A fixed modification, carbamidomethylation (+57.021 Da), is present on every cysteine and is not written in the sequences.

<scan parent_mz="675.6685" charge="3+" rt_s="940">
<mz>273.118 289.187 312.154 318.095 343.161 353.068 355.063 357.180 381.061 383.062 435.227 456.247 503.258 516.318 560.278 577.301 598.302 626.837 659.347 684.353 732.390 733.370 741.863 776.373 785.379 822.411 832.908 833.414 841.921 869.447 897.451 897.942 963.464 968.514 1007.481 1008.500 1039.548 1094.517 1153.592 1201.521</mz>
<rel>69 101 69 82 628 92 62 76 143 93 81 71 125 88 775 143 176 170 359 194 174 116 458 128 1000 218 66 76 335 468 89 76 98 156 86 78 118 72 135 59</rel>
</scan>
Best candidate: VDQLSN(deam)DVNAVHTDVQAAK
Chance of being right: 0.99
Modified residues: deamidation on N6
Calculated mass: 2023.9811 Da
Share of listed intensity explained: 62%
Neutral mass: 2023.984 Da
Fragment ions:
| m/z | ion |
|---|---|
| 289.19 | y3 |
| 318.10 | SN(deam)D internal |
| 343.16 | b3 |
| 435.23 | y8^2+ |
| 456.25 | b4 |
| 516.32 | y5 |
| 577.30 | y11^2+ |
| 626.84 | y12^2+ |
| 684.35 | y13^2+ |
| 732.39 | y7 |
| 741.86 | y14^2+ |
| 776.37 | y15-H2O^2+ |
| 785.38 | y15^2+ |
| 833.41 | y16-NH3^2+ |
| 841.92 | y16^2+ |
| 869.45 | y8 |
| 963.46 | y18^2+ |
| 968.51 | y9 |
| 1039.55 | y10 |
| 1153.59 | y11 |

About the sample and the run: Peptides were produced with trypsin as the protease. Fragment spectra were generated by HCD and measured on Orbitrap Exploris 480.